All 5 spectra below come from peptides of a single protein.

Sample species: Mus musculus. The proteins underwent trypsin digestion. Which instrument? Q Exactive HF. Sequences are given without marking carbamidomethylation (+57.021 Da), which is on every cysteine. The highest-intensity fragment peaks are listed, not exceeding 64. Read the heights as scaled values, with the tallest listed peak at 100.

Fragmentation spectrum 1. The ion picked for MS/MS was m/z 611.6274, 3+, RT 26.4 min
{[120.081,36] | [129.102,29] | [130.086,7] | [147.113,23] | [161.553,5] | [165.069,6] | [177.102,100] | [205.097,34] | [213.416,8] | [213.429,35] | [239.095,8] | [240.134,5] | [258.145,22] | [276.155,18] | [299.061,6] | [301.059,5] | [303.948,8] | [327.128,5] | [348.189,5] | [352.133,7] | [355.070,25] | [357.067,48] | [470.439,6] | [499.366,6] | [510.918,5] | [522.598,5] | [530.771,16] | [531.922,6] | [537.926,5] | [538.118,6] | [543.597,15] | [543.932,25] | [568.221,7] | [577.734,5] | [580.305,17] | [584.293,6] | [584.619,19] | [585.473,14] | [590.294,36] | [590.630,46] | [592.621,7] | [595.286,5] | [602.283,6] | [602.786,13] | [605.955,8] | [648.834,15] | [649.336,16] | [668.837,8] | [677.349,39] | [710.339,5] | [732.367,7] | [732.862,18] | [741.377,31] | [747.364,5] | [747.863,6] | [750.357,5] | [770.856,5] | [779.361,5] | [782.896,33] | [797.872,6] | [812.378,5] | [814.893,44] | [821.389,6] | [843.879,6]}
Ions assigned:
147.113: y1
276.155: y2
530.771: y8²⁺
580.305: y9²⁺
648.834: y10²⁺
677.349: y11²⁺
741.377: y12²⁺
814.893: y13²⁺
543.597: y13³⁺
592.621: y14³⁺
205.097: b2
352.133: b3
779.361: b13²⁺
843.879: b14²⁺
129.102: y1-H2O
130.086: y1-NH3
258.145: y2-H2O
668.837: y11-NH3²⁺
732.367: y12-H2O²⁺
732.862: y12-NH3²⁺
782.896: y13-CH4SO²⁺
770.856: b13-NH3²⁺
177.102: a2
590.294: precursor-CH4SO³⁺
605.955: precursor-NH3³⁺
120.081: immonium F
543.932: y13³⁺ isotope
590.630: precursor-CH4SO³⁺ isotope
649.336: y10²⁺ isotope
Match: GFM(+15.99)QGHVNRQEKEEK, confident

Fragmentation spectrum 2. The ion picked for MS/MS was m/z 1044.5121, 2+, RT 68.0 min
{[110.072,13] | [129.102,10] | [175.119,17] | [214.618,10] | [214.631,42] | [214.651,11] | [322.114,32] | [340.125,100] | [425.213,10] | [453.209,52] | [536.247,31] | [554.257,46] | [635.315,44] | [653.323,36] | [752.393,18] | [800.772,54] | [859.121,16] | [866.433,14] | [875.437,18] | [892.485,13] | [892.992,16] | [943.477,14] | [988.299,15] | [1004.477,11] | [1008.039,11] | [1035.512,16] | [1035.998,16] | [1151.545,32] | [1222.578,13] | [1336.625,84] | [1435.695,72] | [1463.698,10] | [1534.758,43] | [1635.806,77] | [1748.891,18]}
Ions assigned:
175.119: y1
875.437: y7
1004.477: y8
1151.545: y9
1222.578: y10
1336.625: y11
1435.695: y12
1534.758: y13
1635.806: y14
1748.891: y15
943.477: y16²⁺
340.125: b3
453.209: b4
554.257: b5
653.323: b6
752.393: b7
866.433: b8
322.114: b3-H2O
536.247: b5-H2O
635.315: b6-H2O
425.213: a4
1035.512: precursor-H2O²⁺
1035.998: precursor-NH3²⁺
110.072: immonium H
Match: SDHLTVVNAFEGWEEAKR, confident

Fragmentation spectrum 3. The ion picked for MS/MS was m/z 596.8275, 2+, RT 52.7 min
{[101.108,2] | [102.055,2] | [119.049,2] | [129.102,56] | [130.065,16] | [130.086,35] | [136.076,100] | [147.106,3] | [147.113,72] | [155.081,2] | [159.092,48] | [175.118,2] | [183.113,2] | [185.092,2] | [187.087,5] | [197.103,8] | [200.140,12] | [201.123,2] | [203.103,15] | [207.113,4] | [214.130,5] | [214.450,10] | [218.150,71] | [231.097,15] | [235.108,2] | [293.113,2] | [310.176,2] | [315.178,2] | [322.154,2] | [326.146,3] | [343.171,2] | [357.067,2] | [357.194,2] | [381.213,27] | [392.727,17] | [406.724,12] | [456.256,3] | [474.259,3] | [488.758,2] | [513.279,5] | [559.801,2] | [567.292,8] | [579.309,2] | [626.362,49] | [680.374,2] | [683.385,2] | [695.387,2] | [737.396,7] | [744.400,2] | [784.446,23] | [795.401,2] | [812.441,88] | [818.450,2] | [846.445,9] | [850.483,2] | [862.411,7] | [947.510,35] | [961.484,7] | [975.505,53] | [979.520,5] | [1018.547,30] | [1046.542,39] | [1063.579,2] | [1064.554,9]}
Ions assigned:
147.113: y1
218.150: y2
381.213: y3
567.292: y4
680.374: y5
737.396: y6
850.483: y7
979.520: y8
214.130: b2
343.171: b3
456.256: b4
513.279: b5
626.362: b6
812.441: b7
406.724: b7²⁺
975.505: b8
1046.542: b9
129.102: y1-H2O
130.086: y1-NH3
200.140: y2-H2O
201.123: y2-NH3
559.801: y9-NH3²⁺
197.103: b2-NH3
326.146: b3-NH3
315.178: a3
784.446: a7
947.510: a8
1018.547: a9
207.113: int YA-CO
235.108: int YA
357.194: int GLW
101.108: immonium K
102.055: immonium E
136.076: immonium Y
159.092: immonium W
Match: GREIGLWYAK, confident

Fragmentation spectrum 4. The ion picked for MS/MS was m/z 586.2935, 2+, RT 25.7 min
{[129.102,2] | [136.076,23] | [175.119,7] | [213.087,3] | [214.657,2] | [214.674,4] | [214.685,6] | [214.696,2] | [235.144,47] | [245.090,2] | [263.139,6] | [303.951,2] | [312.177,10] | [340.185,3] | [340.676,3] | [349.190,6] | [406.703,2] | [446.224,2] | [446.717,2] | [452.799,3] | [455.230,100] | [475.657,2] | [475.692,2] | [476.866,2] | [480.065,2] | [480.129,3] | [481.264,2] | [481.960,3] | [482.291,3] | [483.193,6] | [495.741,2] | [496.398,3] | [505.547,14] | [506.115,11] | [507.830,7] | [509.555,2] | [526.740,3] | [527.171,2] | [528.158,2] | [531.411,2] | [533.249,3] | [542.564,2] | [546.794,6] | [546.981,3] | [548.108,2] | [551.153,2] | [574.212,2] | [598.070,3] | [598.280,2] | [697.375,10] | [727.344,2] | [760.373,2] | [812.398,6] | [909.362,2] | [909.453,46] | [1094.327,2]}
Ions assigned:
175.119: y1
312.177: y2
697.375: y5
349.190: y5²⁺
812.398: y6
406.703: y6²⁺
909.453: y7
455.230: y7²⁺
263.139: b2
340.185: y5-H2O²⁺
340.676: y5-NH3²⁺
446.224: y7-H2O²⁺
446.717: y7-NH3²⁺
235.144: a2
213.087: int PD
598.280: int PDQKE
136.076: immonium Y
Match: YVPDQKEHR, fairly confident

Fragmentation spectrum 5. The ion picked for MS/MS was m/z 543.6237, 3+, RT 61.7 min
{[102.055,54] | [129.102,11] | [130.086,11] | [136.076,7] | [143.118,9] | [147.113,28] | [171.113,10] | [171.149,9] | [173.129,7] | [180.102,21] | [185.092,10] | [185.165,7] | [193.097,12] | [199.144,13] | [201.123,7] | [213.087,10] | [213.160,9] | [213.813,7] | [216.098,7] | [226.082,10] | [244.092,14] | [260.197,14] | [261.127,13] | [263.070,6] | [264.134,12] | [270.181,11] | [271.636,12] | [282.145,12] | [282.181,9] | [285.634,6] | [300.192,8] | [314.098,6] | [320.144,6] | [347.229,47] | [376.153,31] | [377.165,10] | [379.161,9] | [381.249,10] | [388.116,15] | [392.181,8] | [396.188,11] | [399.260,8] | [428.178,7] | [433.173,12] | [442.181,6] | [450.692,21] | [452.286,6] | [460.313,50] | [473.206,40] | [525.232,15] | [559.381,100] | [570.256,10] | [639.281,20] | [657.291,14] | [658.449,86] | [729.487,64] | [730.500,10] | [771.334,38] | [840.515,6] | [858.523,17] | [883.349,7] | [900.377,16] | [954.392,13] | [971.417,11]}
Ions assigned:
147.113: y1
260.197: y2
347.229: y3
460.313: y4
559.381: y5
658.449: y6
729.487: y7
858.523: y8
261.127: b2
376.153: b3
473.206: b4
570.256: b5
657.291: b6
771.334: b7
900.377: b8
971.417: b9
129.102: y1-H2O
130.086: y1-NH3
840.515: y8-H2O
639.281: b6-H2O
883.349: b8-NH3
954.392: b9-NH3
143.118: int AV-CO
171.113: int AV
171.149: int VV-CO
173.129: int LS-CO
185.092: int PS
185.165: int VL-CO
199.144: int VV
201.123: int LS
213.087: int DP
213.160: int VL
216.098: int NE-CO
226.082: int NE-H2O
244.092: int NE
263.070: int M(+15.99)D
264.134: int PPS-H2O
270.181: int AVV
282.145: int PPS
282.181: int VLS-H2O
300.192: int VLS
396.188: int PPSN
399.260: int VVLS
428.178: int PSNE
525.232: int PPSNE
102.055: immonium E
Match: LM(+15.99)DPPSNEAVVLSIK, confident

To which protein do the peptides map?
ATP-dependent DNA/RNA helicase DHX36 (Dhx36, Q8VHK9).

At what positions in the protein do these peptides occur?
GREIGLWYAK (52-61), YVPDQKEHR (400-408), GFMQGHVNRQEKEEK (414-428), LMDPPSNEAVVLSIK (651-665), SDHLTVVNAFEGWEEAKR (747-764).

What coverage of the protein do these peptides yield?
Covered residues: 67/1001 (7%).